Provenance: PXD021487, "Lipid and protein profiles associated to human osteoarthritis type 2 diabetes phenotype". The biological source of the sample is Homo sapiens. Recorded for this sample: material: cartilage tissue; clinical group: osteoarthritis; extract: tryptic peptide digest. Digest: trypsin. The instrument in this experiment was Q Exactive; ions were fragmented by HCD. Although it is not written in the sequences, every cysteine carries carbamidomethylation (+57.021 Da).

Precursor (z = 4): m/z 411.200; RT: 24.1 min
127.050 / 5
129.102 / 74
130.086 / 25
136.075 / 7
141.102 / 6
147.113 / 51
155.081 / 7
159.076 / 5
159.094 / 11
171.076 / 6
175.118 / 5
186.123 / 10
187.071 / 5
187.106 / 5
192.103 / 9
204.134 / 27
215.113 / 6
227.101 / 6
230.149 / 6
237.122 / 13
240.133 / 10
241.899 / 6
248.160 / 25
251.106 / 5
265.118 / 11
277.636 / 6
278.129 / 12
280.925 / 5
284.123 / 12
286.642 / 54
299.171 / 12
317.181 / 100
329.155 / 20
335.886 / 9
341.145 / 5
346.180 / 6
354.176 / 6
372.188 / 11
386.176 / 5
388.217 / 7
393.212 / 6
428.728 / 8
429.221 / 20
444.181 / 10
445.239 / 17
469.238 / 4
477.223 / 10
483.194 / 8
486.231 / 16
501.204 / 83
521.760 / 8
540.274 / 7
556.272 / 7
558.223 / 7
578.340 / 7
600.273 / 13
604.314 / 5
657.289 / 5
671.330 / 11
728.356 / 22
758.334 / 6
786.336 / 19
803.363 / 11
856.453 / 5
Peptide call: GDRGDVGEKGPEGAP(ox)GK (90%)
Formula: C66H108N22O27
Theoretical neutral mass: 1640.7754 Da
Bonds covered: 13 of 16
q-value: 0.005
From protein: Collagen alpha-1(II) chain (COL2A1, P02458)
Protein's organism: Homo sapiens
Measured neutral mass: 1640.771 Da
Residues the ladder does not order: G1-R3, P11-E12
Peak assignments:
129.102  y1-H2O
130.086  y1-NH3
147.113  y1
155.081  internal GP
159.076  internal GE-CO
159.094  y3++
171.076  internal P(ox)G
186.123  y2-H2O
187.071  internal GE
187.106  y2-NH3
204.134  y2
227.101  internal PE
251.106  b5++
284.123  internal GPE
299.171  y3-H2O
317.181  y3
329.155  b3
341.145  internal GPEG
372.188  internal GEKG
386.176  b4
388.217  y4
428.728  y9++
444.181  internal DRGD
445.239  y5
477.223  b10-H2O++
483.194  b5-H2O
486.231  b10++
501.204  b5
521.760  y11++
556.272  y6-H2O
600.273  b6
657.289  b7
671.330  y7
728.356  y8
786.336  b8
856.453  y9